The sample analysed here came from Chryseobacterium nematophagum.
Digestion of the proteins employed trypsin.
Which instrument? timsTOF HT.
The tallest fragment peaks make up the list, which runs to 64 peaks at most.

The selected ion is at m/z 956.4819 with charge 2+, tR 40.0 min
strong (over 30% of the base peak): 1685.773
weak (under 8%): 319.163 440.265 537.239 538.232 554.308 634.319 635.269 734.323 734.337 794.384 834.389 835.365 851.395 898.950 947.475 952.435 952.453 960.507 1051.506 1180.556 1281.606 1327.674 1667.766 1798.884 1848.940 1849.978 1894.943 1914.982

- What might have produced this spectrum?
  LIPGSYTEVTGGTVSMDGK
Assignment confidence: firm

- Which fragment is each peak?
  y3 = 319.163, y5 = 537.239, y8 = 794.384, y9 = 851.395, y10 = 952.435, y11 = 1051.506, y12 = 1180.556, y13 = 1281.606, y17 = 1685.773, b9 = 960.507, y17-H2O = 1667.766, y17-H2O++ = 834.389, p-H2O++ = 947.475, int(PGSYTE) = 635.269

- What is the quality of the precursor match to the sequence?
  Expected m/z 956.4720; deviation +10.3 ppm.